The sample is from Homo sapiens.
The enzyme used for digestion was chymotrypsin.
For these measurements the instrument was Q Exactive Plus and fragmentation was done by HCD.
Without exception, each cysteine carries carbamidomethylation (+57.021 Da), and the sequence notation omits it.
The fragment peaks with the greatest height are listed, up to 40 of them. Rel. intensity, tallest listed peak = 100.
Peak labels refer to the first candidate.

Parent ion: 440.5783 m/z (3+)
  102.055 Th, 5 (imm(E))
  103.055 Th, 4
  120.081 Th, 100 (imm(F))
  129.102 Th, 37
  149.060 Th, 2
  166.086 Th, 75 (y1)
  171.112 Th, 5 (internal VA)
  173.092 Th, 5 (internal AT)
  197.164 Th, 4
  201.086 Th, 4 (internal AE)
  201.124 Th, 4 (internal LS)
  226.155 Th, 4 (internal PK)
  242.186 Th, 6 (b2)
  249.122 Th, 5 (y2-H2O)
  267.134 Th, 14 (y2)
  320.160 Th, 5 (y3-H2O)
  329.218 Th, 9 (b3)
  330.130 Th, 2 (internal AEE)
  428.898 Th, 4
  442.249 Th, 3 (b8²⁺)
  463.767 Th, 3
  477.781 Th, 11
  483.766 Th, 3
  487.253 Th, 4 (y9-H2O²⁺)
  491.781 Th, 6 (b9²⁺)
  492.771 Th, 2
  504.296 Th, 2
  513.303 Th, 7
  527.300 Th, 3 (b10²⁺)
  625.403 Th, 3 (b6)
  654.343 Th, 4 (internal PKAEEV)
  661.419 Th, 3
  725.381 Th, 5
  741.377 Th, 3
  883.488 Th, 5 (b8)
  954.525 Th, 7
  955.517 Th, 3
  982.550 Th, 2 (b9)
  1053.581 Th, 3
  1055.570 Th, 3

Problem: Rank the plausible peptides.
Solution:
1. KLSPKAEEVATF 99%

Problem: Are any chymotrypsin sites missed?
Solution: 1, on the C-terminal side of L2.

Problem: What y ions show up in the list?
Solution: y1 and y2.

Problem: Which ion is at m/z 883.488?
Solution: The ion b8 accounts for m/z 883.488: the first 8 residues (KLSPKAEE), charge 1+.

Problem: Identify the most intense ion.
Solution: m/z 120.081 is imm(F): the immonium ion of phenylalanine.